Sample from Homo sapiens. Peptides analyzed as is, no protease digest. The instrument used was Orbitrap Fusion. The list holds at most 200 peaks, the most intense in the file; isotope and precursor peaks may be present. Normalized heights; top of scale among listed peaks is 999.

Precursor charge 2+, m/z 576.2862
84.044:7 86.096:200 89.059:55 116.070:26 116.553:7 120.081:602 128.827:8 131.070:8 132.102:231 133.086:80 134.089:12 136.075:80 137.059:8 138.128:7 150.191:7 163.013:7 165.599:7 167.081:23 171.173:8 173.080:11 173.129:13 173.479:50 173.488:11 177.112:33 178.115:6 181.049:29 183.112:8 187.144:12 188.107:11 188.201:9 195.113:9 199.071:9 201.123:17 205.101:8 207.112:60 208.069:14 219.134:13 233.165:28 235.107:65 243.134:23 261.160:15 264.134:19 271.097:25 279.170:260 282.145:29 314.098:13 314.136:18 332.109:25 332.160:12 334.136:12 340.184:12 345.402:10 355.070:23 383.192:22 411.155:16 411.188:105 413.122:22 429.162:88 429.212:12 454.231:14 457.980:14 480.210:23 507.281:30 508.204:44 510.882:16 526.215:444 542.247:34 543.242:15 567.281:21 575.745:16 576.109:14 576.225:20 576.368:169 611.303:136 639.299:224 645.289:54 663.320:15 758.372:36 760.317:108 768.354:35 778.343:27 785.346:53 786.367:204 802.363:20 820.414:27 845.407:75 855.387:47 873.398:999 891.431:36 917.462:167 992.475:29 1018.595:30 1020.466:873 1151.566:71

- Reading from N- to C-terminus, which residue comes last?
  L/I (leucine or isoleucine).

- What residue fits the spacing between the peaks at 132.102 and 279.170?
  The spacing comes out at 147.068. That corresponds to phenylalanine (F), residue mass 147.068.

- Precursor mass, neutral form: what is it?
  1150.558 Da; that is (m/z − 1.00728) times 2.

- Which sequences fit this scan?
  YAPPSEDLFL [99%]

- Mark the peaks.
  immonium E-H2O 84.044
immonium L/I 86.096
immonium F 120.081
y_1 132.102
immonium Y 136.075
internal PP 195.113
a_2 207.112
b_2 235.107
y_2-H2O 261.160
internal PPS-H2O 264.134
y_2 279.170
internal PPS 282.145
internal SED-H2O 314.098
internal PSE 314.136
internal SED 332.109
b_3 332.160
internal PPSE 411.188
internal PSED 429.162
b_4 429.212
y_4 507.281
internal PPSED 526.215
internal PSEDL 542.247
precursor-H2O 2+ 567.281
internal PPSEDL 639.299
b_6 645.289
b_7 760.317
y_7 820.414
a_8 845.407
b_8-H2O 855.387
b_8 873.398
y_8 917.462
a_9 992.475
b_9 1020.466
precursor 1151.566

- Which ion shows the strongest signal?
  m/z 873.398 is assigned as b_8, that is, the first 8 residues (YAPPSEDL), charge 1+.